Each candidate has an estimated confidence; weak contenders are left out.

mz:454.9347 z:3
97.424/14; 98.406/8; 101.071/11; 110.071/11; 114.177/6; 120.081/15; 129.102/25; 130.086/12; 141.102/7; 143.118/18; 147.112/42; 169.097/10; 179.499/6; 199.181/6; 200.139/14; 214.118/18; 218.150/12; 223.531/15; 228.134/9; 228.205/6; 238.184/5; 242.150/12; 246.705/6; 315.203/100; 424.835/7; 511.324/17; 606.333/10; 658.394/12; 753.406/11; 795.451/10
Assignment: VNLQLHFPVPAK
Reliability: 99%
PTMs: none; Chemical formula: C65H103N17O15; Theoretical neutral mass: 1361.7820 Da; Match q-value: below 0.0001; Taxon: Nitrososphaera viennensis
Fragment ions:
97.424/14 ?; 98.406/8 ?; 101.071/11 immonium Q; 110.071/11 immonium H; 114.177/6 ?; 120.081/15 immonium F; 129.102/25 y1-H2O; 130.086/12 y1-NH3; 141.102/7 int(PA-CO); 143.118/18 ?; 147.112/42 y1; 169.097/10 int(PA); 179.499/6 ?; 199.181/6 ?; 200.139/14 y2-H2O; 214.118/18 b2; 218.150/12 y2; 223.531/15 ?; 228.134/9 int(NL); 228.205/6 ?; 238.184/5 ?; 242.150/12 int(LQ); 246.705/6 ?; 315.203/100 y3; 424.835/7 ?; 511.324/17 y5; 606.333/10 ?; 658.394/12 y6; 753.406/11 ?; 795.451/10 y7

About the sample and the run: Sample from Nitrososphaera viennensis EN76. Sample conditions: strain: EN76; material: cells; treatment: copper limitation (TETA chelator); time: 13 days; extract: TRIzol protein extract. Enzymatic digestion was performed using trypsin. Data acquired on Q Exactive Plus. Fragment peaks have been charge-reduced to 1+ wherever their charge could be determined.